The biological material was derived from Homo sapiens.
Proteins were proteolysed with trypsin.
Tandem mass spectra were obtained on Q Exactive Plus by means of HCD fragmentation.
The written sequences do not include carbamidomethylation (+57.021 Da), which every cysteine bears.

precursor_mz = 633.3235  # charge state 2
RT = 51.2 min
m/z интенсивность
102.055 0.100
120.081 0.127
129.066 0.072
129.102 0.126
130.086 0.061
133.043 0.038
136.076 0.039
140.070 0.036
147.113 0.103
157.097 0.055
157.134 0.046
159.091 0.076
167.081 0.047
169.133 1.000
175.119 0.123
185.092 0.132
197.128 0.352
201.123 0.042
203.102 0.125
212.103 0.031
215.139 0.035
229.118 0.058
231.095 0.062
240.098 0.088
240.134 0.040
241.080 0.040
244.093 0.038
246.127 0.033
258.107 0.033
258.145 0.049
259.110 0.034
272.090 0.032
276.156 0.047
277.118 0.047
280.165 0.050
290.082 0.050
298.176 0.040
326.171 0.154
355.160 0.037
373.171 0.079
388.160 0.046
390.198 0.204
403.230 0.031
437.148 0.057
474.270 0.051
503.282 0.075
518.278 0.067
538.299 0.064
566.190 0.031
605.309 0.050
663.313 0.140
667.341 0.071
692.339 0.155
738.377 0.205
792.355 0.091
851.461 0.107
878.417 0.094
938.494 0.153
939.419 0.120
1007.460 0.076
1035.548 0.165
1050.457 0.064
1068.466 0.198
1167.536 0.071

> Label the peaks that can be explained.
175.119 (y1); 538.299 (y4); 667.341 (y5); 738.377 (y6); 851.461 (y7); 938.494 (y8); 1035.548 (y9); 518.278 (y9²⁺); 231.095 (b2); 203.102 (a2); 102.055 (E immonium); 136.076 (Y immonium)

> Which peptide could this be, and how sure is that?
- TEPSIAEYTVR - firm